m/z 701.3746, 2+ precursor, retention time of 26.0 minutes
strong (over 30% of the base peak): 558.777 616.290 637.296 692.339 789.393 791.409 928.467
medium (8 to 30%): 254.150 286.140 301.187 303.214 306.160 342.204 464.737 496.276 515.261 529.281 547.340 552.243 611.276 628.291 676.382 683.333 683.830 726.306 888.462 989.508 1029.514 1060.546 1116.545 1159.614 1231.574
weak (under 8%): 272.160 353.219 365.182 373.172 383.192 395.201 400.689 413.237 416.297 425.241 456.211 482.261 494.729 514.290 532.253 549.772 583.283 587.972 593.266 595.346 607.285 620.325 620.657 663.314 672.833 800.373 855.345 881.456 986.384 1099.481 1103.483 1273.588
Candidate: IEVATVPTVADMR
Conf.: 0.98
Monoisotopic mass: 1400.7334 Da
Share of listed intensity explained: 35%
Protein: DEAD-box ATP-dependent RNA helicase RhpA (deaD, Q1D5I0)
Observed mass: 1400.735 Da
Ions assigned:
306.16 → y2+
692.34 → y6+
789.39 → y7+
395.20 → y7++
888.46 → y8+
989.51 → y9+
1060.55 → y10+
1159.61 → y11+
342.20 → b3+
413.24 → b4+
514.29 → b5+
496.28 → b5-H2O+
595.35 → b6-H2O+
254.15 → int VAT-H2O
272.16 → int VAT
286.14 → int VAD

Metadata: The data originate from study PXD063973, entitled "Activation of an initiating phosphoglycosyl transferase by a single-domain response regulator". This sample is of Myxococcus xanthus DK 1622 origin. Conditions of this sample: strain: DK1622 background; material: cells. Protein digestion was performed with trypsin. Fragmentation was carried out by HCD, with Orbitrap Exploris 480 as the instrument.